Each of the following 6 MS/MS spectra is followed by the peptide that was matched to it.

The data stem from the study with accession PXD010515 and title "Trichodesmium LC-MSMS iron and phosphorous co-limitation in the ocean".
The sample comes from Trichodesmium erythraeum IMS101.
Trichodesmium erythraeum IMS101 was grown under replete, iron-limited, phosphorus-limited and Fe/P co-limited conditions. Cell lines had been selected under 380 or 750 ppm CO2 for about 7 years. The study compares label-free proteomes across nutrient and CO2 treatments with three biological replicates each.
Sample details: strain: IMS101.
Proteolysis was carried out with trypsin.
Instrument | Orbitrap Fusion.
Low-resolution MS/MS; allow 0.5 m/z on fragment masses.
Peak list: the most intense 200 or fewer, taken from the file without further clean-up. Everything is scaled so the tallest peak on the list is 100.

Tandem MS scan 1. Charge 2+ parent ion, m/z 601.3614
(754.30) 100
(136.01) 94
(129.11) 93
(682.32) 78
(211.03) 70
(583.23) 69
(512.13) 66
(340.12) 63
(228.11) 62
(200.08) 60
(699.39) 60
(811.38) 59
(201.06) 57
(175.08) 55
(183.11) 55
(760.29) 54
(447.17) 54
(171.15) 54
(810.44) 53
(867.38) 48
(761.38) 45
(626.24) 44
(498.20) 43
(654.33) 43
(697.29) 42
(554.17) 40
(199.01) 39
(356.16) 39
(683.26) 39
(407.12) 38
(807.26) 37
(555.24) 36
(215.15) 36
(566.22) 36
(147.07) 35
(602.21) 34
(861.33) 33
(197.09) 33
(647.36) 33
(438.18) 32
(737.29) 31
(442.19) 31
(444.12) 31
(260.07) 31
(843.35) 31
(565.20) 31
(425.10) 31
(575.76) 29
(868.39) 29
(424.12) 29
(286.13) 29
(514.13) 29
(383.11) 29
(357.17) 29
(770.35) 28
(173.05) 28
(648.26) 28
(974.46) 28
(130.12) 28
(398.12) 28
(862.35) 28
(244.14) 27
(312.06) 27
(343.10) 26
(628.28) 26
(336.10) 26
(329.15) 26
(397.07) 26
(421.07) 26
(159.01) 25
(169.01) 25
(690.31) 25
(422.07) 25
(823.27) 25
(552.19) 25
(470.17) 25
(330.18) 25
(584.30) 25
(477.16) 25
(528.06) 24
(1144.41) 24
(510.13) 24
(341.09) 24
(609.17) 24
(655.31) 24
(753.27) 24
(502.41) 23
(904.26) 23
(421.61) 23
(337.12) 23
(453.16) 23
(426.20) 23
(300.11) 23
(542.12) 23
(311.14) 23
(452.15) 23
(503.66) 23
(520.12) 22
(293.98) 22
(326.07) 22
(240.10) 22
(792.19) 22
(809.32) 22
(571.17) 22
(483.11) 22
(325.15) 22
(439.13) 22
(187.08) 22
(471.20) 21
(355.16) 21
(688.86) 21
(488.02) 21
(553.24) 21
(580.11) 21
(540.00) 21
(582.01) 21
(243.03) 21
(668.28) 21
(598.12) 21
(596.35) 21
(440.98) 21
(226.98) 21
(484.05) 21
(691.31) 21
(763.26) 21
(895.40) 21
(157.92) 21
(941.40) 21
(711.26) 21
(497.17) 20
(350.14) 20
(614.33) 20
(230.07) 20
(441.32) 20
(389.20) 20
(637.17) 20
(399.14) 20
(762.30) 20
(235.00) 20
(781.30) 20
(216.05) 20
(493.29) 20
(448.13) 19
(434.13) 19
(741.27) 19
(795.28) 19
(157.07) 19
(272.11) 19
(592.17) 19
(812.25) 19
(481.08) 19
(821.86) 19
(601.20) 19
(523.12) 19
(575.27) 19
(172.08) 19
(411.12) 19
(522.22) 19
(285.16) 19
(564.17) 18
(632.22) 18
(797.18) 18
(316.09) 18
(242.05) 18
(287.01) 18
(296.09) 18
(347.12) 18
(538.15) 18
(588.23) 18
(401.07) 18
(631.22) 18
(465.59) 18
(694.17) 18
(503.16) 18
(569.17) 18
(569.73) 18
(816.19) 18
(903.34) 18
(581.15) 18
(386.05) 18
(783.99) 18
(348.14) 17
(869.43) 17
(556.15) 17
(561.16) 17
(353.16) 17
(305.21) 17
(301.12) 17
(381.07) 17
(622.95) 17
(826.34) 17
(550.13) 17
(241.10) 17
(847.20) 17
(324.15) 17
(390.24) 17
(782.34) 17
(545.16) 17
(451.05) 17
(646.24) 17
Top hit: INLTISAAASLK (90%)
Bonds covered: 7 of 11 | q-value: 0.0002 | Observed mass: 1200.708 Da | Order not shown by the fragments: I1-N2, S6-A9
Peak assignments:
- y1-H2O+, 129.11
- y1+, 147.07
- a2+, 200.08
- b2+, 228.11
- y2+, 260.07
- b3-NH3+ or y7++, 324.15
- y3+, 347.12
- b4+, 442.19
- y7+, 647.36
- y8+, 760.29
- y9+, 861.33
- y10+, 974.46

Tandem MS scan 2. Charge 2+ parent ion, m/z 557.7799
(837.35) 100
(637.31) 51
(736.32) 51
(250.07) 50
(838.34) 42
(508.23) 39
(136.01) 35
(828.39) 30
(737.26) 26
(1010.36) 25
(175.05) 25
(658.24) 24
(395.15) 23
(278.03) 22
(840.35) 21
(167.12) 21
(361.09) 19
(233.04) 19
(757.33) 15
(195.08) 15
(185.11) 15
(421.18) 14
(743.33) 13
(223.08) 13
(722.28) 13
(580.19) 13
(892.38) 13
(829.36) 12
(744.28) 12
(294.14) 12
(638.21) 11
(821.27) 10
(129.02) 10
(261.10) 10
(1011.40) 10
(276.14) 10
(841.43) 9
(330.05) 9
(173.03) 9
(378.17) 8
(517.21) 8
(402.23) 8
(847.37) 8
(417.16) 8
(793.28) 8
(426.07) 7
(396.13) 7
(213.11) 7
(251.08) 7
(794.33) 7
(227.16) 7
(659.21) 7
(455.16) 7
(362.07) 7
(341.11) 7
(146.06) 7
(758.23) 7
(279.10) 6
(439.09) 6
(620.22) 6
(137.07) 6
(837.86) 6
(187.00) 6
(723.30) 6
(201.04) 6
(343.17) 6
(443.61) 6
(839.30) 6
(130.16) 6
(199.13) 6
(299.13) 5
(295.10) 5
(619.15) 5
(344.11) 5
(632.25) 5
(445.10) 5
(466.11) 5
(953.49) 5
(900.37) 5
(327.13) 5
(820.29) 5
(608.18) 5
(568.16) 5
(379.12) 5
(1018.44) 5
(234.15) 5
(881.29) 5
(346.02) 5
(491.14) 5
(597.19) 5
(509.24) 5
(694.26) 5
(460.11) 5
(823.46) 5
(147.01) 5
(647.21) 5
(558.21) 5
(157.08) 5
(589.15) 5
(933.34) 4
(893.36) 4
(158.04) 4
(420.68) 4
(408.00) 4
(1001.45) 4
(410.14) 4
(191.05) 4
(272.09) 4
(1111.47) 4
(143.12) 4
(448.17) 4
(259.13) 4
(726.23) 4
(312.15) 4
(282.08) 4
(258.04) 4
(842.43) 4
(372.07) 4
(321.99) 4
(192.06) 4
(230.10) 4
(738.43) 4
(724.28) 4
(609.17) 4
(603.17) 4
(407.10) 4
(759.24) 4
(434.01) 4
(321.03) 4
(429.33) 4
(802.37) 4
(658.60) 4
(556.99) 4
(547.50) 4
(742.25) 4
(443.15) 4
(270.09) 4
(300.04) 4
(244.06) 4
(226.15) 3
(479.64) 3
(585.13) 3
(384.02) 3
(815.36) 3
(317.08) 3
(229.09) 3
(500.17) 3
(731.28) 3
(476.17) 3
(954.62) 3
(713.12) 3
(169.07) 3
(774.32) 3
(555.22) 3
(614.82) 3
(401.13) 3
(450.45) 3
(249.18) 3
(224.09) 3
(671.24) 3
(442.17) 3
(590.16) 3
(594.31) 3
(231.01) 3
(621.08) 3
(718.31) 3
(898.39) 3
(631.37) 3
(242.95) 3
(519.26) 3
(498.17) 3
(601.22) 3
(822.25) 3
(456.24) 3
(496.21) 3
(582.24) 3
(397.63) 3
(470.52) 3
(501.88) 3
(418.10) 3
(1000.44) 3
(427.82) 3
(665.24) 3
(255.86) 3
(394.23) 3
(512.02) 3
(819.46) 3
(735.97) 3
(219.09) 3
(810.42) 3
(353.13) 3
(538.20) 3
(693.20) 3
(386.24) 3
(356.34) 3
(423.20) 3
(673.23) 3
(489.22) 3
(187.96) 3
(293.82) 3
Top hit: NYTVEIGYR (99%)
Bonds covered: 7 of 8 | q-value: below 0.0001 | Observed mass: 1113.545 Da | Order not shown by the fragments: G7-Y8
Peak assignments:
- immonium Y, 136.01
- y1+, 175.05
- a2+, 250.07
- b2-NH3+, 261.10
- b2+, 278.03
- b3-H2O+, 361.09
- y3-NH3+, 378.17
- y3+, 395.15
- y3+ M+1, 396.13
- y4+, 508.23
- y4+ M+1, 509.24
- y5+, 637.31
- y5+ M+1, 638.21
- y6-H2O+, 718.31
- y6+, 736.32
- y6+ M+1, 737.26
- y7+, 837.35
- y8+, 1000.44

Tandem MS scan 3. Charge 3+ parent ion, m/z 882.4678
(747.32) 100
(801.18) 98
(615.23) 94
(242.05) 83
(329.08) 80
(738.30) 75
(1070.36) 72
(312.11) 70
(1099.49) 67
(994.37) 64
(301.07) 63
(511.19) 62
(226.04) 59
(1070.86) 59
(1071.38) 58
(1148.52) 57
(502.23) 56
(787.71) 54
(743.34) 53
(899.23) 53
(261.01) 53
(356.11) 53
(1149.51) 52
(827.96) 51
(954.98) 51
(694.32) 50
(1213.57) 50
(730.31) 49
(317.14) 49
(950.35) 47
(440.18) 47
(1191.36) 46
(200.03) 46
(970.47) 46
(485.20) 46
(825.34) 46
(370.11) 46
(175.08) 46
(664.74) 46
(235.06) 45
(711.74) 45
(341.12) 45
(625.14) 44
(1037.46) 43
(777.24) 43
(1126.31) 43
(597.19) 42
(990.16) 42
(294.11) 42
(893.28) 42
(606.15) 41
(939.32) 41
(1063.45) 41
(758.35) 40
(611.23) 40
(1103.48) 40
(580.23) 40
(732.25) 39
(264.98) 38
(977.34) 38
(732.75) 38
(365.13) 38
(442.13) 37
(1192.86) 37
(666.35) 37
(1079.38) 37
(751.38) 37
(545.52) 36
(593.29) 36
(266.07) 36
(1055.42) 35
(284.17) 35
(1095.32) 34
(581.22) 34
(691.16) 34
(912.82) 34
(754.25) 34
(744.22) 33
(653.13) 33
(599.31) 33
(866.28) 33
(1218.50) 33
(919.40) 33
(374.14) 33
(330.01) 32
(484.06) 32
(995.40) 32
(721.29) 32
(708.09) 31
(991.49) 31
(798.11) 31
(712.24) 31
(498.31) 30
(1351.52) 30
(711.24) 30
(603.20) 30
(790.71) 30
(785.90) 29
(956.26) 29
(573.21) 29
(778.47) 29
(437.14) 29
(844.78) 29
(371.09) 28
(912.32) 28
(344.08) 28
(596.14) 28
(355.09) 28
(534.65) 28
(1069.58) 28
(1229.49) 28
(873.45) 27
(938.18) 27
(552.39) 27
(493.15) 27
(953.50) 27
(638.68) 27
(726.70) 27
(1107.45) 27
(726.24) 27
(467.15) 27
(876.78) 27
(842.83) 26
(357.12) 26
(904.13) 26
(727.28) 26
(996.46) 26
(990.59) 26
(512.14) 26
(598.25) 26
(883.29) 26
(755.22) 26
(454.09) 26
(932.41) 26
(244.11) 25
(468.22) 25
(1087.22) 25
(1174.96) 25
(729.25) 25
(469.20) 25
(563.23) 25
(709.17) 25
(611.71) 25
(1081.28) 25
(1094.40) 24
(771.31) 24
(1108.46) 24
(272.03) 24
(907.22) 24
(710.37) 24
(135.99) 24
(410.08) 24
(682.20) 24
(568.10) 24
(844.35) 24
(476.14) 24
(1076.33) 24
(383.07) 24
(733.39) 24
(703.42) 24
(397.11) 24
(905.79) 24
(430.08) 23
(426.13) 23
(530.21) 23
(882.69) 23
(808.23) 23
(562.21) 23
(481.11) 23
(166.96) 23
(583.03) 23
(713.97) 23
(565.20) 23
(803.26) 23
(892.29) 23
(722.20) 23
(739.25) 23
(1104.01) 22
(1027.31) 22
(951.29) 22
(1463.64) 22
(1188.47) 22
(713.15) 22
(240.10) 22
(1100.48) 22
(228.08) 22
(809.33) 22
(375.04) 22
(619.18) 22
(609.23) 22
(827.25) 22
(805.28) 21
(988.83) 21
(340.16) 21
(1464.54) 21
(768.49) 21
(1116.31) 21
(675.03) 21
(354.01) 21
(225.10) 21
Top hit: [Gln->pyro-Glu]-QSIQPPSTQVQQQIENIQLQINK (99%)
Bonds covered: 14 of 22 | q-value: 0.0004 | Observed mass: 2644.382 Da | Order not shown by the fragments: Q1-I3, P6-S7, V10-Q12, Q13-I14, N16-I17, N22-K23
Peak assignments:
- y2+, 261.01
- b3+, 312.11
- y3-H2O+, 356.11
- y3+, 374.14
- b4+, 440.18
- y4+, 502.23
- y5+, 615.23
- b12++, 653.13
- b7+, 721.29
- y6+, 743.34
- y6+ M+1, 744.22
- b8-NH3+, 805.28
- y15++, 912.32
- b9+, 950.35
- b9+ M+1, 951.29
- y8+, 970.47
- y18++, 1055.42
- y9+, 1099.49
- y9+ M+1, 1100.48
- y19++, 1103.48

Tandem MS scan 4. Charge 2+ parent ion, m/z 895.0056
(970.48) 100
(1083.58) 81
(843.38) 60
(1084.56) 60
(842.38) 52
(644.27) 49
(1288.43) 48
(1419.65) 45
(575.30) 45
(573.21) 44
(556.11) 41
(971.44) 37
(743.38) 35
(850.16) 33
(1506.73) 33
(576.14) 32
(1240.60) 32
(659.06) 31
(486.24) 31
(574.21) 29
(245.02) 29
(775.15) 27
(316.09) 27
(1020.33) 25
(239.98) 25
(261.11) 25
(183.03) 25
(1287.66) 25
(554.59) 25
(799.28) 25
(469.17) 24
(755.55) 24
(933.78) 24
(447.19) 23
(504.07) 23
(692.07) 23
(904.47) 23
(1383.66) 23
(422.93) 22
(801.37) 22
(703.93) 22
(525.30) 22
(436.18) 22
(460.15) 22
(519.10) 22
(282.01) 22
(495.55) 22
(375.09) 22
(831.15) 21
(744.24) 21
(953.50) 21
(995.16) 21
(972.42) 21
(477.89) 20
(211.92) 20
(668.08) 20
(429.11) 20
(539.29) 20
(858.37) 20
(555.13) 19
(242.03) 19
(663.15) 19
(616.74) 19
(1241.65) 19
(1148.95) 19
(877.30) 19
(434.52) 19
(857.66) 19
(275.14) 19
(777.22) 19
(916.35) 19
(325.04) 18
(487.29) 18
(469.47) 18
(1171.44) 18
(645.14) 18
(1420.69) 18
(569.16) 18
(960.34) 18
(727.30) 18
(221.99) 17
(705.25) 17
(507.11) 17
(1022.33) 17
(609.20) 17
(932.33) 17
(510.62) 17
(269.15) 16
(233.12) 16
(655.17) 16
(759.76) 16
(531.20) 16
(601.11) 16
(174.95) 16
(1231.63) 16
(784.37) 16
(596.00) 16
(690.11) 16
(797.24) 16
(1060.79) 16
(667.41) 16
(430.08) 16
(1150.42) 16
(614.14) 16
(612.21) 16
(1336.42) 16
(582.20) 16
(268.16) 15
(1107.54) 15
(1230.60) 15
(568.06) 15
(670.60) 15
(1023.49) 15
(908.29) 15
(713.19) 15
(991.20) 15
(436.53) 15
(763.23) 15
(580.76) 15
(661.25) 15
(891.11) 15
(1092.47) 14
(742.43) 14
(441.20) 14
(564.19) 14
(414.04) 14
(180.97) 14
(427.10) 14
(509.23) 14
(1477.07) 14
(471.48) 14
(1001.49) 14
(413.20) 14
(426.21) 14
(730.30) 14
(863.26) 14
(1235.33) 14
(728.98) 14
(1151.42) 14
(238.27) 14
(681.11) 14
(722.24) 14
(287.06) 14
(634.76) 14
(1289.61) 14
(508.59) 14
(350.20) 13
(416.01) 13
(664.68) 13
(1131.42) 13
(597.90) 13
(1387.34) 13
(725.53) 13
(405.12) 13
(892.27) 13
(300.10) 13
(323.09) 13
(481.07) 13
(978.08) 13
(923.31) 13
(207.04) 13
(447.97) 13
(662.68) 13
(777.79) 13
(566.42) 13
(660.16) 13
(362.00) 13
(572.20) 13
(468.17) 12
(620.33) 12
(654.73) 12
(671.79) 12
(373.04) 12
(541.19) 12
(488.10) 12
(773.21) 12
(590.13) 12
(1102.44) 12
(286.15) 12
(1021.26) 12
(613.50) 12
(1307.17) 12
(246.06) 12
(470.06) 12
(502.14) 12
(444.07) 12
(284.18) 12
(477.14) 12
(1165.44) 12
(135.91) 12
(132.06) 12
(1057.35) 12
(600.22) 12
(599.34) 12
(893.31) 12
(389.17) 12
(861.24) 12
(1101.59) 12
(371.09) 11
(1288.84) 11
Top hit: IGLSMGFLQVVASPLTR (99%)
Bonds covered: 13 of 16 | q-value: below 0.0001 | Observed mass: 1787.997 Da | Order not shown by the fragments: I1-L3, L15-T16
Peak assignments:
- y1+, 174.95
- b3+, 284.18
- b4+, 371.09
- y3+, 389.17
- y4-H2O+, 468.17
- y4-NH3+, 469.17
- y4+, 486.24
- b5+, 502.14
- a6+, 531.20
- b6-H2O+, 541.19
- y5+, 573.21
- y6+, 644.27
- y6+ M+1, 645.14
- y7+, 743.38
- y7+ M+1, 744.24
- b8-H2O+, 801.37
- y8+, 842.38
- y9+, 970.48
- y9+ M+1, 971.44
- y10+, 1083.58
- y10+ M+1, 1084.56
- y11+, 1230.60
- y12+, 1287.66
- b14-NH3+, 1383.66

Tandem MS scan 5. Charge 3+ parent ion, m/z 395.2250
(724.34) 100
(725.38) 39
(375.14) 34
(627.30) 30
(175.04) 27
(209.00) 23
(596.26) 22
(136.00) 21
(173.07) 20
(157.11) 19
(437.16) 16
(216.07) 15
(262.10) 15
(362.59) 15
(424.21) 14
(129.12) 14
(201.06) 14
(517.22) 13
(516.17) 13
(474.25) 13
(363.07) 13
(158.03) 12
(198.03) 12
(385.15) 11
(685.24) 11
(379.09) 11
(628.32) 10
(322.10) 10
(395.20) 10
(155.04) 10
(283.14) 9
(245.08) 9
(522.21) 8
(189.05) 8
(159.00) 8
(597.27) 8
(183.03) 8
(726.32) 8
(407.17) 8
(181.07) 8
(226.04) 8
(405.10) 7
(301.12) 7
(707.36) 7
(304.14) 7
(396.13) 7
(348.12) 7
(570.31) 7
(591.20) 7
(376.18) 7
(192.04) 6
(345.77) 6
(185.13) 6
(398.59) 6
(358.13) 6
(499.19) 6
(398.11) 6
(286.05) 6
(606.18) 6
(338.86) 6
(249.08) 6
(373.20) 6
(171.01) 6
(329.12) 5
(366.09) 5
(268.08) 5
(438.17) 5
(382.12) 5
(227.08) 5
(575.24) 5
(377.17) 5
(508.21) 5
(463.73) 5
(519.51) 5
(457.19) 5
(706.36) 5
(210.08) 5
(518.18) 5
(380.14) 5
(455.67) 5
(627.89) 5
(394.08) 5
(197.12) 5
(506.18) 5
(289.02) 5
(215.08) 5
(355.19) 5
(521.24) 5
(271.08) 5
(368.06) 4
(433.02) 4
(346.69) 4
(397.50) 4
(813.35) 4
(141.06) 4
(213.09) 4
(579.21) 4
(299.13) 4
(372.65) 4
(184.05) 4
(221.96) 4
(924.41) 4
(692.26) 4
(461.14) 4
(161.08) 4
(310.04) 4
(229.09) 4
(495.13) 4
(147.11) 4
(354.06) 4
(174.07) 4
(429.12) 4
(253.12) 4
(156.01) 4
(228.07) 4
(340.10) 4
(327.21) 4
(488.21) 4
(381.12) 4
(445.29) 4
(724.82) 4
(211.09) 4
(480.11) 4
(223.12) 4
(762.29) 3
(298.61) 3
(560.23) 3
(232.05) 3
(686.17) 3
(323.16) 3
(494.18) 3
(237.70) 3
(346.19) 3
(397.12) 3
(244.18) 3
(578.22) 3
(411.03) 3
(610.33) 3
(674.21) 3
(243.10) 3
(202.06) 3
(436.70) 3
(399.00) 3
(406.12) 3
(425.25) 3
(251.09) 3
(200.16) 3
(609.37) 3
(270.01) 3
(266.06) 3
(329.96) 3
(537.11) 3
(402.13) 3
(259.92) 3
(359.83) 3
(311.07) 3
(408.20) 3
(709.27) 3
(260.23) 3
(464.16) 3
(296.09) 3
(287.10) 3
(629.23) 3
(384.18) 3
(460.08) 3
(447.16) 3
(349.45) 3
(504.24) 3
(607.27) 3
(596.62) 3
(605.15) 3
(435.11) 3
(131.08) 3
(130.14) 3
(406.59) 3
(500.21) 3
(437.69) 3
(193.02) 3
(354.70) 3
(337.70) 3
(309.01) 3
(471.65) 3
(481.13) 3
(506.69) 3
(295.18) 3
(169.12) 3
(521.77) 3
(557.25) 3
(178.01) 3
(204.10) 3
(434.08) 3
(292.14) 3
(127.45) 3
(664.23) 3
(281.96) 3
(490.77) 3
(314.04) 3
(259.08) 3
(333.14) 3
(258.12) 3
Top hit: MGASIPGIRPGK (99%)
Bonds covered: 3 of 11 | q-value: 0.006 | Observed mass: 1182.653 Da | Order not shown by the fragments: M1-G2, A3-I5, G7-K12
Peak assignments:
- y1-H2O+, 129.12
- b2+, 189.05
- y3-H2O+, 283.14
- y7++, 362.59
- b6+, 557.25
- b7-H2O+, 596.26
- y6+, 627.30
- y7+, 724.34

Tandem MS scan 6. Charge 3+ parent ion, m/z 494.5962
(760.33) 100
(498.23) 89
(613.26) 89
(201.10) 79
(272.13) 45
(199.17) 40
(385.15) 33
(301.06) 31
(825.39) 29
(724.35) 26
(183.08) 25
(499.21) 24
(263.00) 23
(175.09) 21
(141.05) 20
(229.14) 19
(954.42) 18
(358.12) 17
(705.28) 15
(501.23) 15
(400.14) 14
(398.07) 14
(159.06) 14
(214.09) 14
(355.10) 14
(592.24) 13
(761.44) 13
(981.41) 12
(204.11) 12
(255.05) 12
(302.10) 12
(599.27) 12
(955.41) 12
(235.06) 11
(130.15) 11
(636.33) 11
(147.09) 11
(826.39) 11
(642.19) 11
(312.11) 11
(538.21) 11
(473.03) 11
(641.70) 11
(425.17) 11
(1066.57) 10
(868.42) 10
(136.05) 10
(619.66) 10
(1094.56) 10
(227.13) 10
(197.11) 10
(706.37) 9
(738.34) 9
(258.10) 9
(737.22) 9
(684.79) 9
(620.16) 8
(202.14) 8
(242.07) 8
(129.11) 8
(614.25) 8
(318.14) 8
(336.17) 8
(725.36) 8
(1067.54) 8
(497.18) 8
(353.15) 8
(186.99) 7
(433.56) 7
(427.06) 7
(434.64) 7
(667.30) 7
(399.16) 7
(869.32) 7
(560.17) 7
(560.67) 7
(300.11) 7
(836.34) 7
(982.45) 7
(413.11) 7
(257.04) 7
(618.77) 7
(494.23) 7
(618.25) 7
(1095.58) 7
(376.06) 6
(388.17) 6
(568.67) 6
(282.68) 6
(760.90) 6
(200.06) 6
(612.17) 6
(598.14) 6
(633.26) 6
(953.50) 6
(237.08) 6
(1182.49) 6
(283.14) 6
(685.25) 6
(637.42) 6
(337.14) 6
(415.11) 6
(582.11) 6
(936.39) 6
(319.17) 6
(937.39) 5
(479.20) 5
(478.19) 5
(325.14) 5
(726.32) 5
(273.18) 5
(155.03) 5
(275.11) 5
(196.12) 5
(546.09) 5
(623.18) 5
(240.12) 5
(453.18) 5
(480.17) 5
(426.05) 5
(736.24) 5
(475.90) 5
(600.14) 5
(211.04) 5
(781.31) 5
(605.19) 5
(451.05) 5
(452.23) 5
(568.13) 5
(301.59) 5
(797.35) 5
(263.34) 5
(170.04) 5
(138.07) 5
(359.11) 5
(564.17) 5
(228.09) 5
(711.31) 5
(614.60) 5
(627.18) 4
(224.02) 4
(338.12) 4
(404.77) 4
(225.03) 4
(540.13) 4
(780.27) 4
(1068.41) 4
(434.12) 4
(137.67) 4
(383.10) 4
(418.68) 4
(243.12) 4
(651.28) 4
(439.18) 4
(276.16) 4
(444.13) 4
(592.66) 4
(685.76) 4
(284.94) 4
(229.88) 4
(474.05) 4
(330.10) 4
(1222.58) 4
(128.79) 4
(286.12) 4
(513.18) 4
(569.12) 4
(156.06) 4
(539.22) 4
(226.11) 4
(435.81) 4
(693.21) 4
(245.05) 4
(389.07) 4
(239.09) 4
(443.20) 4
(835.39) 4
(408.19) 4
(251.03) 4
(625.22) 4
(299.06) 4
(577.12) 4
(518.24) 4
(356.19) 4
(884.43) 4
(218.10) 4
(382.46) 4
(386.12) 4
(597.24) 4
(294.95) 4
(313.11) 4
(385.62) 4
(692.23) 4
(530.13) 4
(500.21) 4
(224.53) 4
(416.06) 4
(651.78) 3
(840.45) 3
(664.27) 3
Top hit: LWDIETGELLHR (90%)
Bonds covered: 11 of 11 | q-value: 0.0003 | Observed mass: 1480.767 Da | Order not shown by the fragments: none
Peak assignments:
- immonium W, 159.06
- y1+, 175.09
- a2+, 272.13
- b2+, 300.11
- y2+, 312.11
- b3+, 415.11
- y3+, 425.17
- b8++, 473.03
- y4+, 538.21
- y4+ M+1, 539.22
- y10++, 592.24
- y5+, 667.30
- y11++, 684.79
- y6+, 724.35
- y6+ M+1, 725.36
- y7+, 825.39
- y7+ M+1, 826.39
- y8+, 954.42
- y8+ M+1, 955.41
- y10+, 1182.49